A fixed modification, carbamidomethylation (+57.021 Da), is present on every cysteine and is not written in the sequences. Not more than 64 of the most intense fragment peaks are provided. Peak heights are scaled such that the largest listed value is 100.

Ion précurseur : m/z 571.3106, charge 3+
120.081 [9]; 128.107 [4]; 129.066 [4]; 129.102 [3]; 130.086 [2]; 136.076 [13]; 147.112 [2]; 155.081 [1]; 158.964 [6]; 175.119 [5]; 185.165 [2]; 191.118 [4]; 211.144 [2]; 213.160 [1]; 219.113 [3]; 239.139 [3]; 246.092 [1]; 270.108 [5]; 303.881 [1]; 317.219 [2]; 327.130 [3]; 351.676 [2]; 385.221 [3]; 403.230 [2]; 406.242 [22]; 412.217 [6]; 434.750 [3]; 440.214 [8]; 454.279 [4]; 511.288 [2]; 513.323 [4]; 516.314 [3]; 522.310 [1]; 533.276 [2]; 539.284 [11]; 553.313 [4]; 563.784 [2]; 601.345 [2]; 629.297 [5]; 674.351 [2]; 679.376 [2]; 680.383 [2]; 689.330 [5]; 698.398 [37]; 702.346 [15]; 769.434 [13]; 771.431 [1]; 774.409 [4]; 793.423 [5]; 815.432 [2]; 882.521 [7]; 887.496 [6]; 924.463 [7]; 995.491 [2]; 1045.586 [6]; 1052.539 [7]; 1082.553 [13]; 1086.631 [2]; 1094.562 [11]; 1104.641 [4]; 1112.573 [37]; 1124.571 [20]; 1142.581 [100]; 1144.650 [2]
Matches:
1. GAPGDGIVYLAPFHGLK (confident)
Elemental formula: C81H122N20O21 | Monoisotopic mass: 1710.9093 Da | Error: +0.4 ppm | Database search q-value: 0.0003 | Source protein: Bmp family protein (NVIE_007390, A0A060HE73) | Residues: 308-324 | Protein's organism: Nitrososphaera viennensis | Measured neutral mass: 1710.910 Da | Order taken from the database: G1-A2, P3-I7, G15-L16
Ion assignments: {"y1": 147.112, "y3": 317.219, "y4": 454.279, "y5": 601.345, "y6": 698.398, "y7": 769.434, "y7^2": 385.221, "y8": 882.521, "y9": 1045.586, "y10": 1144.650, "b2": 129.066, "y1-18": 129.102, "y1-17": 130.086, "b16-18^2": 774.409, "int. PGD": 270.108, "int. PGDG": 327.130, "int. PGDGI": 440.214, "int. PGDGIV": 539.284, "immonium F": 120.081, "immonium Y": 136.076}

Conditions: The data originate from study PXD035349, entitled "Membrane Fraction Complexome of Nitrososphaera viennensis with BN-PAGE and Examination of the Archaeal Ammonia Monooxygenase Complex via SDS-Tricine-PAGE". Sample species: Nitrososphaera viennensis EN76. Membrane fractions were isolated by ultracentrifugation, solubilised with DDM and separated by 3-12% BN-PAGE or 15% SDS-Tricine-PAGE. Gel bands were reduced, alkylated and digested with trypsin, chymotrypsin or GluC, then desalted on C18 StageTips. Analysis by nanoLC-MS/MS on a Q Exactive HF-X with HCD. Recorded for this sample: strain: EN76; material: membrane fraction; medium: freshwater medium with ammonium chloride and pyruvate; setting: continuous bioreactor culture; extract: n-dodecyl-beta-D-maltoside solubilised membrane proteins, gel bands. Digest: trypsin. The peak lists were processed by MaxQuant, which moves fragments of known charge to their 1+ m/z.